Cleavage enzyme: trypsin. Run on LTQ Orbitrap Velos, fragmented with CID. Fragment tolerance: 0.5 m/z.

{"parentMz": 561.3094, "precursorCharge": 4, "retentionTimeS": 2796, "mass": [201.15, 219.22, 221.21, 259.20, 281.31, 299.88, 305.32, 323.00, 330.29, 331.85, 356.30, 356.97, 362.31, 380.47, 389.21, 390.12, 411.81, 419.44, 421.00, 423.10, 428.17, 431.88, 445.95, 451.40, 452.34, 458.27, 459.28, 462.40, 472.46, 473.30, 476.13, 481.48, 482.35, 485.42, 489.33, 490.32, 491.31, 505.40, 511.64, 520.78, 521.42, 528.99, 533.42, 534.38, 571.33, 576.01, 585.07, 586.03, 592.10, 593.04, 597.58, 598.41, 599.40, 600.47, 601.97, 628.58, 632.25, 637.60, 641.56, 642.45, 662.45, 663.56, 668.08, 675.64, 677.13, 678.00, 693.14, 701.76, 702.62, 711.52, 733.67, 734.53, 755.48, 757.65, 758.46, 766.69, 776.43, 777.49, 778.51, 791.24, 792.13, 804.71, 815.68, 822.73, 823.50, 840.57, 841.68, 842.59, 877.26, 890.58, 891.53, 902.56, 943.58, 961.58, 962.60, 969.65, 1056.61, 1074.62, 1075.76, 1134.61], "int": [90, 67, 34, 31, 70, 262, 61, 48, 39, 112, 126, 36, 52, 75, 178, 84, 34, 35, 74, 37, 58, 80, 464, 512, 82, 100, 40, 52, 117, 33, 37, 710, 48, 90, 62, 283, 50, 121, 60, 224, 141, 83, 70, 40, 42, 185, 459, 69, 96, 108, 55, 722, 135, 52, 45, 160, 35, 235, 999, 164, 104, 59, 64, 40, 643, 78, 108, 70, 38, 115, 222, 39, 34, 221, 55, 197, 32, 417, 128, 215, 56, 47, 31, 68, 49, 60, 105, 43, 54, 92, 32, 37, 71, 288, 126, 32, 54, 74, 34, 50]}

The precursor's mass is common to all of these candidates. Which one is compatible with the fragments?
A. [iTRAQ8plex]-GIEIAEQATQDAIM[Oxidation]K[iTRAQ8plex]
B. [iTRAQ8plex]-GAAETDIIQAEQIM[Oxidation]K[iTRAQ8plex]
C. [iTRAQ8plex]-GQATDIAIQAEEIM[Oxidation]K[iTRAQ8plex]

C fits best. b and y ions matched in the spectrum: 8 for A, 10 for B and 24 for C.

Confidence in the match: 99%
What each peak is:
451.40  y1
598.41  y2
299.88  y2^2+
711.52  y3
356.30  y3^2+
840.57  y4
969.65  y5
485.42  y5^2+
520.78  y6^2+
585.07  y7^2+
641.56  y8^2+
677.13  y9^2+
733.67  y10^2+
791.24  y11^2+
841.68  y12^2+
362.31  b1
490.32  b2
662.45  b4
331.85  b4^2+
777.49  b5
890.58  b6
445.95  b6^2+
961.58  b7
481.48  b7^2+
1074.62  b8
637.60  b10^2+
766.69  b12^2+
576.01  y7-H2O^2+
943.58  b7-H2O
1056.61  b8-H2O
528.99  b8-H2O^2+
593.04  b9-H2O^2+
628.58  b10-H2O^2+
693.14  b11-H2O^2+
757.65  b12-H2O^2+
462.40  a2
533.42  a3
472.46  b7-H2O^2+ or b2-H2O
452.34  y1 M+1
491.31  b2 M+1
599.40  y2 M+1
663.56  b4 M+1
778.51  b5 M+1
891.53  b6 M+1
962.60  b7 M+1
1075.76  b8 M+1